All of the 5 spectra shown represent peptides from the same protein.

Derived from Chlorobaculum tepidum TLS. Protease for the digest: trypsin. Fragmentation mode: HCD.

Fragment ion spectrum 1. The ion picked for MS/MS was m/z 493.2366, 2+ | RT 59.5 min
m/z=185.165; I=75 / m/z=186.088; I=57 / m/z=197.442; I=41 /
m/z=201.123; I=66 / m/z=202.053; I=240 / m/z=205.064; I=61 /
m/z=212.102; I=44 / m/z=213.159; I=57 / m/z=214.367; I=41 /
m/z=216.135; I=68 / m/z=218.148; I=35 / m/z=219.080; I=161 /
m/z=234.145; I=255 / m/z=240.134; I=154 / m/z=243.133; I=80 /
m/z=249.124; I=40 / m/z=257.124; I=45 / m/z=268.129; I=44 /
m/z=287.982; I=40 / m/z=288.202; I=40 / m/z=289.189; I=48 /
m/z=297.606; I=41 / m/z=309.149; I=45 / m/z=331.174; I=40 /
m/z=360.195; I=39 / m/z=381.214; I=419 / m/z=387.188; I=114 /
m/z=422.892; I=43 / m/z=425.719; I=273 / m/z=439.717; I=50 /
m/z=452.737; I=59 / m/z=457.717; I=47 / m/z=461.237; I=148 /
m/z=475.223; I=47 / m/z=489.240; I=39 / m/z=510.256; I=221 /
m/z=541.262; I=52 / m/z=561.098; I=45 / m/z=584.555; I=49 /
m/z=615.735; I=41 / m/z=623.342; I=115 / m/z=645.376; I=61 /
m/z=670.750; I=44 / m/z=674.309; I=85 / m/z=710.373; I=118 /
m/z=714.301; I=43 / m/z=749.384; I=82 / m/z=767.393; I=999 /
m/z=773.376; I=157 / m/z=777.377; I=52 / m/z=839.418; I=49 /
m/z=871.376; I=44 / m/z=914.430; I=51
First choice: AM(+15.99)GSLEFSK
Conf.: secure
Ions assigned: 234.145 = y2, 381.214 = y3, 510.256 = y4, 623.342 = y5, 710.373 = y6, 767.393 = y7, 914.430 = y8, 457.717 = y8^2, 219.080 = b2, 216.135 = y2-H2O, 749.384 = y7-H2O, 425.719 = y8-CH4SO^2, 212.102 = b3-CH4SO, 541.262 = b6-CH4SO, 461.237 = parent-CH4SO^2, 201.123 = SL internal, 205.064 = M(+15.99)G internal, 243.133 = LE internal, 387.188 = GSLE internal

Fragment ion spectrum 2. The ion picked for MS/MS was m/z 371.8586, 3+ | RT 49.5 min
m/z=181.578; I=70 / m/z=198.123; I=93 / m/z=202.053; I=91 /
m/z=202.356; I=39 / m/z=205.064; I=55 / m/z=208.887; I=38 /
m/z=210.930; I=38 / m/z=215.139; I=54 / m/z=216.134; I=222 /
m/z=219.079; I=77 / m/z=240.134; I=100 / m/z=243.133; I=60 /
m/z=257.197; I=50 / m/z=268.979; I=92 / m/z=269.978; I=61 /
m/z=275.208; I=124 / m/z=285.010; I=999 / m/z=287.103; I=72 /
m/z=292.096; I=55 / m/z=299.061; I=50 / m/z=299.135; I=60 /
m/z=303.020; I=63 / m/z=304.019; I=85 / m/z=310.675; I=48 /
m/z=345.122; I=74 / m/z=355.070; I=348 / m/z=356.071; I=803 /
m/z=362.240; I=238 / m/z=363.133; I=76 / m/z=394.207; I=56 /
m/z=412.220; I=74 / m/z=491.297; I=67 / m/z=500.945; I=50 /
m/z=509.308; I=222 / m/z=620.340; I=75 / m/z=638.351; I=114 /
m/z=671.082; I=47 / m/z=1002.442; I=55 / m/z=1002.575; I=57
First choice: AM(+15.99)GSLEFSKK
Conf.: secure
Ions assigned: 275.208 = y2, 362.240 = y3, 509.308 = y4, 638.351 = y5, 219.079 = b2, 363.133 = b4, 257.197 = y2-H2O, 491.297 = y4-H2O, 620.340 = y5-H2O, 310.675 = y5-H2O^2, 299.135 = b4-CH4SO, 345.122 = b4-H2O, 412.220 = b5-CH4SO, 292.096 = M(+15.99)GS internal

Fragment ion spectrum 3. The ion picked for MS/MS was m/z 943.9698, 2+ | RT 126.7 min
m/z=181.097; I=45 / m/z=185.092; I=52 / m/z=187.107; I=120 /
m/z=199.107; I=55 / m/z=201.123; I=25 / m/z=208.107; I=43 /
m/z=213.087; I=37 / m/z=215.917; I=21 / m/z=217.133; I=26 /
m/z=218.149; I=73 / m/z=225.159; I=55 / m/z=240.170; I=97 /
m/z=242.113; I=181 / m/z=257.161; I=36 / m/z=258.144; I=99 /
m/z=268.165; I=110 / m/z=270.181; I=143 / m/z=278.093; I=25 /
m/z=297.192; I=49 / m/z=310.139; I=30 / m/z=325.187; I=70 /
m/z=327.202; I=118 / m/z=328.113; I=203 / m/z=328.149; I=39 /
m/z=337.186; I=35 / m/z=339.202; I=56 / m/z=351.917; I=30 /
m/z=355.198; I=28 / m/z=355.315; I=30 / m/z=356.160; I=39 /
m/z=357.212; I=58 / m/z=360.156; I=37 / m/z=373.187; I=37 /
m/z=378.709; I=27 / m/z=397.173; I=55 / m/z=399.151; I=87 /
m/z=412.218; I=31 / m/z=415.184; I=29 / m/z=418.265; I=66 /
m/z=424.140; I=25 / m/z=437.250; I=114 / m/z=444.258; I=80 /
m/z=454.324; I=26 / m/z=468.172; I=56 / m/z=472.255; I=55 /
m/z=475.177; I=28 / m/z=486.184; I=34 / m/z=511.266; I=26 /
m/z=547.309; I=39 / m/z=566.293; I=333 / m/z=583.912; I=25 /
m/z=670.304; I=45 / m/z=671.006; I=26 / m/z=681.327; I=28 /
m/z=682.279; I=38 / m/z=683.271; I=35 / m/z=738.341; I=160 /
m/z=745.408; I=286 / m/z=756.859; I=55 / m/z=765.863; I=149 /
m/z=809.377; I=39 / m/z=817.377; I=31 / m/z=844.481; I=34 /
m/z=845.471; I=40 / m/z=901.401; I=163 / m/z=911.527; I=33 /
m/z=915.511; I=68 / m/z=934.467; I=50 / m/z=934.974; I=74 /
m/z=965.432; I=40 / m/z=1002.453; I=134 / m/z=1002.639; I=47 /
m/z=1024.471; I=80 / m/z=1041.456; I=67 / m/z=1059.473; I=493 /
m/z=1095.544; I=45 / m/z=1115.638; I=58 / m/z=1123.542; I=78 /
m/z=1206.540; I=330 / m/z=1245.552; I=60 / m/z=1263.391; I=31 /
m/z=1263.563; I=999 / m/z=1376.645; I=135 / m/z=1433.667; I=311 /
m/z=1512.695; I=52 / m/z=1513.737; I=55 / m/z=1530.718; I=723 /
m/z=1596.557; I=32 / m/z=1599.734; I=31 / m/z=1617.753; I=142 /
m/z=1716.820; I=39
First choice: VAVSPGIGFGTYGDEYVR
Conf.: secure
Ions assigned: 437.250 = y3, 566.293 = y4, 738.341 = y6, 901.401 = y7, 1002.453 = y8, 1059.473 = y9, 1206.540 = y10, 1263.563 = y11, 1376.645 = y12, 1433.667 = y13, 1530.718 = y14, 765.863 = y14^2, 1617.753 = y15, 809.377 = y15^2, 1716.820 = y16, 270.181 = b3, 357.212 = b4, 257.161 = y2-NH3, 1041.456 = y9-H2O, 1245.552 = y11-H2O, 756.859 = y14-H2O^2, 1599.734 = y15-H2O, 339.202 = b4-H2O, 185.092 = SP internal, 187.107 = VS internal, 242.113 = SPG internal, 258.144 = AVS internal, 268.165 = PGI internal, 325.187 = PGIG internal, 355.198 = AVSP internal, 472.255 = PGIGF internal

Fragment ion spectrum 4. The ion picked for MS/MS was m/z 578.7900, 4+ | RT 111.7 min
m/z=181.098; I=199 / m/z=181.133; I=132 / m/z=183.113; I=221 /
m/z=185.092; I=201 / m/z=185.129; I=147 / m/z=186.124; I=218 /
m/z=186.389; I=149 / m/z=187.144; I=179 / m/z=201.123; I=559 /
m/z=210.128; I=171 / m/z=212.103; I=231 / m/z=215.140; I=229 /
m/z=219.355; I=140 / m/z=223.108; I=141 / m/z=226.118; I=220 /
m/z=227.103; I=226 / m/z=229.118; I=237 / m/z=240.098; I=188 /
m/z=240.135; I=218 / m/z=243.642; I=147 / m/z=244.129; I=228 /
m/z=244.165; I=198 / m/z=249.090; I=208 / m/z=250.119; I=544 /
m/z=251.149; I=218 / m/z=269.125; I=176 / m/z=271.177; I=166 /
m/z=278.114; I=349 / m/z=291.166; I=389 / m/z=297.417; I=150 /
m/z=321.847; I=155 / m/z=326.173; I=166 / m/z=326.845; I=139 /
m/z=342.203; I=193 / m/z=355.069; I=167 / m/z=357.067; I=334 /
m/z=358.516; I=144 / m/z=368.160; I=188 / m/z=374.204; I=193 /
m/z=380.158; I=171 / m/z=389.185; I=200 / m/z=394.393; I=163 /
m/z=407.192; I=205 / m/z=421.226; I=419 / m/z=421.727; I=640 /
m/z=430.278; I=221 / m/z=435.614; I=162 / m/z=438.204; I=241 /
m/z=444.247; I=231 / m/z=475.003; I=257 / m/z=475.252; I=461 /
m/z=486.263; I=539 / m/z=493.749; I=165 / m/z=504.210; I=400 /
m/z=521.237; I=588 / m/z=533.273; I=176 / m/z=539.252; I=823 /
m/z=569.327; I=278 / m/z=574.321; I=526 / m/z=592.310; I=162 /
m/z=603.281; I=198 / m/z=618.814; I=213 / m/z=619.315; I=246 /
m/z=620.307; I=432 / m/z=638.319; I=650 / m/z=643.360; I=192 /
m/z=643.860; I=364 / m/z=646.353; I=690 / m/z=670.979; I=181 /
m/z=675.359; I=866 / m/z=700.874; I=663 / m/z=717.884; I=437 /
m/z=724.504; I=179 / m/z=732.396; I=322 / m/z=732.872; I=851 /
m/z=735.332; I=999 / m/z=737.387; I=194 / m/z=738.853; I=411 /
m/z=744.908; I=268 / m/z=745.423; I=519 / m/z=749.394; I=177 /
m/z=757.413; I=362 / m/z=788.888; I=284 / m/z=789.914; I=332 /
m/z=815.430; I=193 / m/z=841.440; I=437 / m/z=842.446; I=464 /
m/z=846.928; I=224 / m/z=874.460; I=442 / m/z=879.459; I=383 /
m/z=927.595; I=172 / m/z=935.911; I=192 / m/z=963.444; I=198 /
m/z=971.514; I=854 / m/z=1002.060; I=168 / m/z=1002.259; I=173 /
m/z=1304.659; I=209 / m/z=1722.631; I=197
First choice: DKYNVDLDLDREVVVTM(+15.99)GSK
Conf.: secure
Ions assigned: 291.166 = y3, 438.204 = y4, 539.252 = y5, 638.319 = y6, 737.387 = y7, 618.814 = y11^2, 675.359 = y12^2, 732.872 = y13^2, 846.928 = y15^2, 244.129 = b2, 407.192 = b3, 521.237 = b4, 620.307 = b5, 735.332 = b6, 963.444 = b8, 738.853 = b12^2, 374.204 = y4-CH4SO, 475.252 = y5-CH4SO, 574.321 = y6-CH4SO, 643.360 = y12-CH4SO^2, 700.874 = y13-CH4SO^2, 226.118 = b2-H2O, 227.103 = b2-NH3, 389.185 = b3-H2O, 504.210 = b4-NH3, 603.281 = b5-NH3, 592.310 = a5, 342.203 = LDL internal, 619.315 = y11^2 isotope
Apparently also in the isolation window: WPEVTDVVGR (2+), giving 430.278 = y4, 646.353 = y6, 745.423 = y7, 874.460 = y8, 971.514 = y9

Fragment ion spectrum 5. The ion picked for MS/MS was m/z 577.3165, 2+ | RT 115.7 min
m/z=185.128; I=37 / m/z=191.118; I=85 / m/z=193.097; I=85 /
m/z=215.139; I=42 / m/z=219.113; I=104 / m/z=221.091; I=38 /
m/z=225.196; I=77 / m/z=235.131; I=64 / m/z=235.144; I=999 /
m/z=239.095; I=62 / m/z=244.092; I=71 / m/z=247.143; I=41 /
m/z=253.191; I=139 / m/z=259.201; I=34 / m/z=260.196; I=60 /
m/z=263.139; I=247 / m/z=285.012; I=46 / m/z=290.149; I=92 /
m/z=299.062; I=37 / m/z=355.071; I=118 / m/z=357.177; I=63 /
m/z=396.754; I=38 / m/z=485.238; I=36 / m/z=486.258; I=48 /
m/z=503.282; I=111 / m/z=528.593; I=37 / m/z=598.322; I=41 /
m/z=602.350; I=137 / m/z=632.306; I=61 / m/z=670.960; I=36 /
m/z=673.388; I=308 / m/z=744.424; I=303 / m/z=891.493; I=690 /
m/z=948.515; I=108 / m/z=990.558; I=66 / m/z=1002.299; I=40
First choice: YVFAAVNELK
Conf.: secure
Ions assigned: 260.196 = y2, 503.282 = y4, 602.350 = y5, 673.388 = y6, 744.424 = y7, 891.493 = y8, 990.558 = y9, 263.139 = b2, 486.258 = y4-NH3, 235.144 = a2, 191.118 = FA-CO internal, 219.113 = FA internal, 244.092 = NE internal, 247.143 = VF internal, 290.149 = FAA internal, 357.177 = NEL internal

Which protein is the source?
Aspartate aminotransferase (aspC-1, Q8KD15).

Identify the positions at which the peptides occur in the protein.
YVFAAVNELK (16-25), DKYNVDLDLDREVVVTMGSK (86-105), AMGSLEFSK (344-352), AMGSLEFSKK (344-353), VAVSPGIGFGTYGDEYVR (360-377).

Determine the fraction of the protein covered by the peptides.
Residues covered: 58; residues in the protein: 404; coverage: 14%.